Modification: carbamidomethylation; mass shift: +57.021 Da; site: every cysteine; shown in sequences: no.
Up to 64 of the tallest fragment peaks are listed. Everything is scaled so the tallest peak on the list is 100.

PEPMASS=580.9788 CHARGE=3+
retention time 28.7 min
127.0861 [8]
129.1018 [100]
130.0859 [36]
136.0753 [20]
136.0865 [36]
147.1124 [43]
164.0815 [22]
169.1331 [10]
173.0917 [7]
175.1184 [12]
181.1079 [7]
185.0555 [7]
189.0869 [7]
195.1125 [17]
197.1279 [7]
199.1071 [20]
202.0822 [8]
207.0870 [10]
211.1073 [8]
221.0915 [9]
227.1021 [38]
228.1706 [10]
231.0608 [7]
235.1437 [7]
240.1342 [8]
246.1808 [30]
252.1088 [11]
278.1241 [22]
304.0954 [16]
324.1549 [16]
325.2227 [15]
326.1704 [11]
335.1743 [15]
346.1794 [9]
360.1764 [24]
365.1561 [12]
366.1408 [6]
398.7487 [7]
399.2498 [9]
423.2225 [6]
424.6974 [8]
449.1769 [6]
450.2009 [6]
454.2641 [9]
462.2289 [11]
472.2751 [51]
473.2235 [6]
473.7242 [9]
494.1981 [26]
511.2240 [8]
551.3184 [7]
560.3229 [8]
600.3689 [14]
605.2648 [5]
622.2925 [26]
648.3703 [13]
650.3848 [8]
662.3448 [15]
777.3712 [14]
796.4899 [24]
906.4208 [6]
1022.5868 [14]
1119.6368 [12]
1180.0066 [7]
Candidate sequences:
1. [Delta:H(2)C(2)]-HNSEKPPEPVKPEVK [85%]
Modifications: an acetaldehyde adduct on the N-terminus | Monoisotopic mass: 1739.9206 Da | Precursor mass error: -3.5 ppm | Explained intensity: 72% | Bond coverage: 11 of 14 | Protein: Cysteine and histidine-rich domain-containing protein 1 (CHORDC1, Q9UHD1) | Position in protein: 64-78 | Residues the ladder does not order: P7-E8, P9-V10, P12-E13
Ions assigned:
129.1018	y1-H2O
130.0859	y1-NH3
136.0865	a1
147.1124	y1
164.0815	b1
169.1331	internal-PV-CO
195.1125	internal-PP
197.1279	internal-PV
199.1071	internal-PE-CO
202.0822	internal-NS
227.1021	internal-PE
228.1706	y2-H2O
246.1808	y2
278.1241	b2
324.1549	internal-PPE
325.2227	internal-PVK
326.1704	internal-EPV
360.1764	b6++
365.1561	b3
398.7487	y7++
423.2225	internal-PEPV
454.2641	y4-H2O
472.2751	y4
473.2235	b8++
494.1981	b4
551.3184	y10-H2O++
560.3229	y10++
600.3689	y5
605.2648	b5-NH3
622.2925	b5
648.3703	internal-PPEPVK
650.3848	internal-PVKPEV
796.4899	y7
1022.5868	y9
1119.6368	y10

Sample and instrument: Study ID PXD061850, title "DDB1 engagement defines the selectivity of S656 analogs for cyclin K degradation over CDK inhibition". Source species: Homo sapiens. The sample: strain: OCI-AML5; material: cells. Peptides were generated by digestion with trypsin. Acquired on Q Exactive HF with HCD.